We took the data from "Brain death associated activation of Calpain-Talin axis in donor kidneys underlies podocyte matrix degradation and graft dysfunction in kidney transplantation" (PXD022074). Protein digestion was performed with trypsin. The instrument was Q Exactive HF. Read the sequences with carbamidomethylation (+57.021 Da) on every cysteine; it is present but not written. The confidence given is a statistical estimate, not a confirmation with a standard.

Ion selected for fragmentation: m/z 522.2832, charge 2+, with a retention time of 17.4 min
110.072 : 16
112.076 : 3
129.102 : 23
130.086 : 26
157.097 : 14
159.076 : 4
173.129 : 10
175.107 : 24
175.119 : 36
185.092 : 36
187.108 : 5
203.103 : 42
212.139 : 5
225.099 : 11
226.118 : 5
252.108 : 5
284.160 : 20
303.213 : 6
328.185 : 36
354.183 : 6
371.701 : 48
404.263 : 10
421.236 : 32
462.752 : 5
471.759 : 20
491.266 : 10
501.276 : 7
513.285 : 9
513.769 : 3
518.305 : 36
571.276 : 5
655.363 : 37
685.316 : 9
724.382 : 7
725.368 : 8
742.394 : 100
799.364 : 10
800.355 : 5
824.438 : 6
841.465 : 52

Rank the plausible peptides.
TTVSHNTKR
Certainty: 99%

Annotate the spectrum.
175.119 -> y1; 303.213 -> y2; 404.263 -> y3; 518.305 -> y4; 655.363 -> y5; 328.185 -> y5^2+; 742.394 -> y6; 371.701 -> y6^2+; 841.465 -> y7; 421.236 -> y7^2+; 471.759 -> y8^2+; 203.103 -> b2; 501.276 -> y4-17; 724.382 -> y6-18; 725.368 -> y6-17; 824.438 -> y7-17; 462.752 -> y8-18^2+; 185.092 -> b2-18; 284.160 -> b3-18; 175.107 -> a2; 513.769 -> prec-17^2+; 187.108 -> int. VS; 225.099 -> int. SH; 252.108 -> int. HN; 110.072 -> imm. H